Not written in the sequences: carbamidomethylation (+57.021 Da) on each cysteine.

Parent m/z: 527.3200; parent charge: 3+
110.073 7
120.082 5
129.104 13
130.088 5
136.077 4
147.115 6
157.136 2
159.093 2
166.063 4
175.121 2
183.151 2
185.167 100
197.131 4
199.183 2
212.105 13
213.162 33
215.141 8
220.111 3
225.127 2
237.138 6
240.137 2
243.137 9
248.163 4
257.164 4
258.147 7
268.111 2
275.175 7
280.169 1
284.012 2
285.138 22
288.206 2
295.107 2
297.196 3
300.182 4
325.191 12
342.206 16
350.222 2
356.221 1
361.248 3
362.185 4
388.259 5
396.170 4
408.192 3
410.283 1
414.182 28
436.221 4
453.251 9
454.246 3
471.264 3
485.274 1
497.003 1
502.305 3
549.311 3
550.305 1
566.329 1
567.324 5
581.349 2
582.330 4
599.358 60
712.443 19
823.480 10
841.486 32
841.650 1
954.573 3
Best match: IERKVIELPNIQK
Assignment confidence: 90%
Calculated monoisotopic mass: 1578.9457 Da; Matched intensity: 45%; Taxon: Homo sapiens; Measured neutral mass: 1578.938 Da
Annotated peaks: 147.115 (y1) | 275.175 (y2) | 388.259 (y3) | 502.305 (y4) | 599.358 (y5) | 300.182 (y5^2+) | 712.443 (y6) | 841.486 (y7) | 954.573 (y8) | 243.137 (b2) | 129.104 (y1-H2O) | 130.088 (y1-NH3) | 257.164 (y2-H2O) | 258.147 (y2-NH3) | 485.274 (y4-NH3) | 582.330 (y5-NH3) | 823.480 (y7-H2O) | 225.127 (b2-H2O) | 361.248 (b6-H2O^2+) | 215.141 (a2) | 325.191 (internal-LPN) | 342.206 (internal-VIE) | 356.221 (internal-IEL) | 453.251 (internal-PNIQ)

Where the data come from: This sample is of Homo sapiens origin. Peptide fragmentation: HCD.